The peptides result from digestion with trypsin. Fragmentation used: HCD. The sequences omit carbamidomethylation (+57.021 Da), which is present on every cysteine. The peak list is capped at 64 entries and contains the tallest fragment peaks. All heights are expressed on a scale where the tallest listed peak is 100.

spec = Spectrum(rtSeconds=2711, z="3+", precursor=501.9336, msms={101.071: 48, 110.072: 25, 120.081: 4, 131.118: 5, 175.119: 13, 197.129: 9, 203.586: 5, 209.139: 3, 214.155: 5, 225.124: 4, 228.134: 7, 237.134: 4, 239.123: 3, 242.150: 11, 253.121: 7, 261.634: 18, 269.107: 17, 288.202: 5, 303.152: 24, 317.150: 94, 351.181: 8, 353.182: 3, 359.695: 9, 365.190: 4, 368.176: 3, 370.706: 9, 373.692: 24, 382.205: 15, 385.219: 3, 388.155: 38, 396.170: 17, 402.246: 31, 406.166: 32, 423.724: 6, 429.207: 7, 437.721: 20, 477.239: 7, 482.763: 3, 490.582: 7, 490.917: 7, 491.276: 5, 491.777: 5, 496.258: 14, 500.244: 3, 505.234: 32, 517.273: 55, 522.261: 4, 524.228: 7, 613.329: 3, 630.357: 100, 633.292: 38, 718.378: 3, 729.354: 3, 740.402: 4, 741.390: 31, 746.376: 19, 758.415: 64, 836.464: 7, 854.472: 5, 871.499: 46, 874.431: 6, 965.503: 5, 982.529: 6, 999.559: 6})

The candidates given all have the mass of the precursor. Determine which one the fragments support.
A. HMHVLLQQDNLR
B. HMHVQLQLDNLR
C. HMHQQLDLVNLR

The answer is B, HMHVQLQLDNLR.

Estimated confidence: 99%
Fragment matches:
175.119,y1+ +R
288.202,y2+ +L
402.246,y3+ +N
517.273,y4+ +D
630.357,y5+ +L
758.415,y6+ +Q
871.499,y7+ +L
999.559,y8+ +Q
269.107,b2+ +HM
406.166,b3+ +H
203.586,b3++
505.234,b4+ +V
253.121,b4++
633.292,b5+ +Q
317.150,b5++
746.376,b6+ +L
373.692,b6++
874.431,b7+ +Q
437.721,b7++
385.219,y3-NH3+
500.244,y4-NH3+
613.329,y5-NH3+
740.402,y6-H2O+
741.390,y6-NH3+
370.706,y6-H2O++
854.472,y7-NH3+
982.529,y8-NH3+
491.276,y8-H2O++
388.155,b3-H2O+
729.354,b6-NH3+
429.207,b7-NH3++
477.239,a4+
718.378,a6+
496.258,parent-NH3+++
209.139,HV-CO internal
214.155,QL-CO internal
228.134,VQ internal
237.134,HV internal
242.150,QL internal
365.190,HVQ internal
368.176,MHV internal
101.071,imm(Q)
110.072,imm(H)
491.777,y8-H2O++ isotope